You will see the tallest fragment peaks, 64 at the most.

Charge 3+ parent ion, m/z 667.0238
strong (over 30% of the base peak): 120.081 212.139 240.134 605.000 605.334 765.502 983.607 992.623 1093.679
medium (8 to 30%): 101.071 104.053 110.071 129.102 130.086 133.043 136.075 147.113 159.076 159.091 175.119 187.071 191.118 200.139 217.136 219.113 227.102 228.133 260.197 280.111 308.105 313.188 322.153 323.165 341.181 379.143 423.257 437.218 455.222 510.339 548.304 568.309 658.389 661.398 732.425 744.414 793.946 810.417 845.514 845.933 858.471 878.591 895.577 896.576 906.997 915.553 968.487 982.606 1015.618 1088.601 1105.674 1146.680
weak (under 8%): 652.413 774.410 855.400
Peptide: DAPEVNMNLGLIALTKGDK - 0.99
Formula: C86H147N23O29S
Precursor mass error: +2.0 ppm
Share of listed intensity explained: 26%
Cleavages seen: 9 of 18
Precursor neutral mass: 1998.050 Da
Order taken from the database: D1-A2, N6-L9, G10-L11, A13-L14, T15-D18
Annotated peaks: {"147.11": "y1", "548.30": "y5", "732.43": "y7", "845.51": "y8", "423.26": "y8²⁺", "1015.62": "y10", "744.41": "y14²⁺", "793.95": "y15²⁺", "858.47": "y16²⁺", "907.00": "y17²⁺", "605.00": "y17³⁺", "187.07": "b2", "129.10": "y1-H2O", "130.09": "y1-NH3", "159.08": "a2", "104.05": "M immonium", "605.33": "y17³⁺ iso1"}

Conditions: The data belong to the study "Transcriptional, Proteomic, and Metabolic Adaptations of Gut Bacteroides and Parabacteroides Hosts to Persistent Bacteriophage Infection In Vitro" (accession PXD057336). Protein cleavage by trypsin. The spectra come from Orbitrap Exploris 480, and fragmentation was by HCD.